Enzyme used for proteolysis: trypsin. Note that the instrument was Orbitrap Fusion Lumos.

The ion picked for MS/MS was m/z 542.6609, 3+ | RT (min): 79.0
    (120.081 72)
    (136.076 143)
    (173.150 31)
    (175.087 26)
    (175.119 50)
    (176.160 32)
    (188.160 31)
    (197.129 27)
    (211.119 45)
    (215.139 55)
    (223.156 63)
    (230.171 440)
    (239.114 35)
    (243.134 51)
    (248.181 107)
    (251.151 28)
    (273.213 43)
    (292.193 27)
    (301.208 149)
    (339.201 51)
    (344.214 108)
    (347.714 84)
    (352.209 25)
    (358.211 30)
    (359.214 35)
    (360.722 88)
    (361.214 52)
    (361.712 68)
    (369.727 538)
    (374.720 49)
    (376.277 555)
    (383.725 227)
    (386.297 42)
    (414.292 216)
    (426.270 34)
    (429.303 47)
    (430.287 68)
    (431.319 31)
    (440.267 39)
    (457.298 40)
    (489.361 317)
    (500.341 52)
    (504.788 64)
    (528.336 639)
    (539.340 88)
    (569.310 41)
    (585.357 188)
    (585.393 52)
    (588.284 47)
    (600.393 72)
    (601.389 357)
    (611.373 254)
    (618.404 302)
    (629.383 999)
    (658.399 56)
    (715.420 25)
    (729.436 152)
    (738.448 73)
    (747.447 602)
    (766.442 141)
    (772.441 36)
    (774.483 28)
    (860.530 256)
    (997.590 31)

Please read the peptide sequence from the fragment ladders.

Charge 3+ and m/z 542.6609 put the neutral mass of the precursor at 1624.961 Da.

Take water plus a proton (19.018) as the start and read the y series from the C-terminus:
y1 376.277: +357.259 = K(+229.16)
y2 489.361: +113.084 = L/I
y3 618.404: +129.043 = E
y4 747.447: +129.043 = E
y5 860.530: +113.083 = L/I
y6 997.590: +137.060 = H
Intact peptide (MH+) less the final y ion: 628.38 = an open gap

In the b series, reading runs from the N-terminus and begins at a proton (1.007):
b1 301.208: +300.201 = A with the terminal +229.16
b2 414.292: +113.084 = L/I
b3 528.336: +114.044 = N
b4 629.383: +101.047 = T
b5 766.442: +137.059 = H

The assignment is (tmt)-ALNTHIEELK(tmt), and calculation gives its mass as 1624.955 Da. Note that the steps do not separate L from I.

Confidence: 99%
Explained peaks:
| m/z | ion |
|---|---|
| 211.119 | int. TH-CO |
| 215.139 | int. IE-CO |
| 223.156 | int. HI-CO |
| 230.171 | whole tag |
| 239.114 | int. TH |
| 243.134 | int. IE |
| 251.151 | int. HI |
| 273.213 | a1 |
| 301.208 | b1 |
| 374.720 | b5-H2O^2 |
| 376.277 | y1 |
| 383.725 | b5^2 |
| 386.297 | a2 |
| 414.292 | b2 |
| 440.267 | b6^2 |
| 489.361 | y2 |
| 500.341 | a3 |
| 504.788 | b7^2 |
| 528.336 | b3 |
| 569.310 | b8^2 |
| 600.393 | y3-H2O |
| 601.389 | a4 |
| 611.373 | b4-H2O |
| 618.404 | y3 |
| 629.383 | b4 |
| 729.436 | y4-H2O |
| 738.448 | a5 |
| 747.447 | y4 |
| 766.442 | b5 |
| 860.530 | y5 |
| 997.590 | y6 |